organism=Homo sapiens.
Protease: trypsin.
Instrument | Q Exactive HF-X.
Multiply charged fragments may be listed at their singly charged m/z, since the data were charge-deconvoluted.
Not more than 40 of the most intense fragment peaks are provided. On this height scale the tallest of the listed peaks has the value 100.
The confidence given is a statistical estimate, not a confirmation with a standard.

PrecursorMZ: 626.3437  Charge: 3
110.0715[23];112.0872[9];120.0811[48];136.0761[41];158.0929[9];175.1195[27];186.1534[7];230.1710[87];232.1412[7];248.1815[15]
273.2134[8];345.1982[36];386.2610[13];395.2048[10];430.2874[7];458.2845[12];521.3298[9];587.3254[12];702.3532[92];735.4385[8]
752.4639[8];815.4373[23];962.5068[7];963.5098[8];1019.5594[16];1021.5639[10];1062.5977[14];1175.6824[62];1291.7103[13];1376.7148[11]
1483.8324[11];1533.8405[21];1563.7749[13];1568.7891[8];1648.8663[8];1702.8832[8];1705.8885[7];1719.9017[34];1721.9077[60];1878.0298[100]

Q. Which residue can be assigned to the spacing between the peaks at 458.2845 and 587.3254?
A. For a gap of 129.0409, the match is glutamate (E), with residue mass 129.0426.

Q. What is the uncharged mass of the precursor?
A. First m/z − 1.00728, then × 3: 1876.009 Da.

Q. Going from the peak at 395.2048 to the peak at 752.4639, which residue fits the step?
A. The distance between the peaks is 357.2591, which fits the residue mass of lysine (K) with a TMT 6/10/11-plex tag, 357.2579.

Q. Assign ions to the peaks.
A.
| m/z | ion |
|---|---|
| 175.12 | y1 |
| 232.14 | y2 |
| 395.20 | y3 |
| 752.46 | y4 |
| 1062.60 | y6 |
| 1175.68 | y7 |
| 345.20 | b1 |
| 458.28 | b2 |
| 587.33 | b3 |
| 702.35 | b4 |
| 815.44 | b5 |
| 962.51 | b6 |
| 158.09 | y1-NH3 |
| 735.44 | y4-NH3 |
| 430.29 | a2 |
| 521.33 | internal-YK[TMT6plex] |
| 112.09 | imm. R-NH3 |
| 120.08 | imm. F |
| 136.08 | imm. Y |
| 230.17 | whole tag |

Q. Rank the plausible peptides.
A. [TMT6plex]-DLEDLFYK[TMT6plex]YGR
Estimated confidence: 99%

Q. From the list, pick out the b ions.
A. b1, b2, b3, b4, b5 and b6.

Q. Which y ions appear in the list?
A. y1, y2, y3, y4, y6 and y7.

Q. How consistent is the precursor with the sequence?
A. Using the theoretical m/z of 626.3452, one obtains an error of -2.3 ppm.

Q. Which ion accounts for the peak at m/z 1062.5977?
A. The m/z 1062.5977 peak is y6, meaning the last 6 residues (FYKYGR), charge 1+.